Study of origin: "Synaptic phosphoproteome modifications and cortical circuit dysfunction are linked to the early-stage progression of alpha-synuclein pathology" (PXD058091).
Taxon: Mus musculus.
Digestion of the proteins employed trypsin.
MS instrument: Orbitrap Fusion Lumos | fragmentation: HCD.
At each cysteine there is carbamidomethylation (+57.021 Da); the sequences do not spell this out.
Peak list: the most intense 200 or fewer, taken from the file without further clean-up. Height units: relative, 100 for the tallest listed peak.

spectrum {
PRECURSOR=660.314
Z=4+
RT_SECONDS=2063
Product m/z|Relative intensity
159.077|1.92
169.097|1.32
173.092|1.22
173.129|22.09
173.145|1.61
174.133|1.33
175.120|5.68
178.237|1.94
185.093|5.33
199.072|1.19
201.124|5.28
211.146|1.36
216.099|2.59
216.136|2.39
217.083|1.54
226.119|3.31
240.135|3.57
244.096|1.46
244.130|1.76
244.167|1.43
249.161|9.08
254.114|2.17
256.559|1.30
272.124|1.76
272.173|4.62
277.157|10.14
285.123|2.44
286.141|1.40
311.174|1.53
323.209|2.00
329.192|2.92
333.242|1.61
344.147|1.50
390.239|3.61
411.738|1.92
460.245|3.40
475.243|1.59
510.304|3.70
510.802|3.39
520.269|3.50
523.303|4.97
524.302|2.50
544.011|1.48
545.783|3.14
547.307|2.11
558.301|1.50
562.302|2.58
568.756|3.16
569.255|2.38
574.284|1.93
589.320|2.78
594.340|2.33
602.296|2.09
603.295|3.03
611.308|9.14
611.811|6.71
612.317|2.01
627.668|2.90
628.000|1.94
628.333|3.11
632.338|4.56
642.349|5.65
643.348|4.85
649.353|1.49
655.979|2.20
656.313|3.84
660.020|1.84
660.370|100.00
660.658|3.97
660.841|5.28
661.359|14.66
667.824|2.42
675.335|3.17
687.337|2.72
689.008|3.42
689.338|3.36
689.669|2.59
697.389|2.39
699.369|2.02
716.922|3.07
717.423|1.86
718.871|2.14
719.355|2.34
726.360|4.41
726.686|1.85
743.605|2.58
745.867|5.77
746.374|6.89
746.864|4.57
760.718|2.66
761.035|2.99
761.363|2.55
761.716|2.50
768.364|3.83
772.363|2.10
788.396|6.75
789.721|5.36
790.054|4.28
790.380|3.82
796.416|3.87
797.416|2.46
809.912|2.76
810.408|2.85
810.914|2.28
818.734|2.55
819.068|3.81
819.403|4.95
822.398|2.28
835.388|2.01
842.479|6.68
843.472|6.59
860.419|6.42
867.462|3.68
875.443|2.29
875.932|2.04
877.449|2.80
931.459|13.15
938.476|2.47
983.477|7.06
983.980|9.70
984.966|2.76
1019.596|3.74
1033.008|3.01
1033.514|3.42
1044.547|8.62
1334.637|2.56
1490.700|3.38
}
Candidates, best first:
- [Acetyl]-AASSSQVSEMKGVEDSSKTQTEGPR | 0.99
Modified residues: acetylation on the N-terminus
Matched intensity: 27%
Bond coverage: 16 of 24
Source protein: Proline-rich transmembrane protein 2 (Prrt2, E9PUL5)
Species: Mus musculus
Stretches of unproven order: A1-A2, S5-Q6, S8-E9, G12-V13, S16-K18, Q20-E22
What each peak is:
m/z 931.459: y17-NH3²⁺
m/z 983.980: y18²⁺ isotope
m/z 983.477: y18²⁺
m/z 746.374: y14²⁺ isotope
m/z 788.396: y7
m/z 745.867: y14²⁺
m/z 175.120: y1
m/z 789.721: y22³⁺
m/z 185.093: b2
m/z 819.403: y23³⁺ 2nd isotope
m/z 272.173: y2
m/z 790.054: y22³⁺ isotope
m/z 656.313: y18³⁺ isotope
m/z 819.068: y23³⁺ isotope
m/z 1033.514: y19²⁺ isotope
m/z 689.008: y19³⁺
m/z 1490.700: y14
m/z 689.338: y19³⁺ isotope
m/z 545.783: y10²⁺
m/z 603.295: y11²⁺
m/z 1033.008: y19²⁺
m/z 329.192: y3
m/z 810.408: y15²⁺ isotope
m/z 809.912: y15²⁺
m/z 687.337: y6
m/z 760.718: y21³⁺
m/z 689.669: y19³⁺ 2nd isotope
m/z 1334.637: y12
m/z 818.734: y23³⁺
m/z 667.824: y12²⁺
m/z 875.443: y16²⁺
m/z 810.914: y15²⁺ 2nd isotope
m/z 655.979: y18³⁺
m/z 254.114: b3-H2O
m/z 244.130: a3
m/z 272.124: b3
m/z 344.147: int(VED)
m/z 286.141: int(GVE)
Apparently also in the isolation window: AAPAAAAAMAPPGPR/2 at m/z 660.35, with b3 240.135, b4 311.174, y5 523.303, y6 594.340, y8 796.416, y9 867.462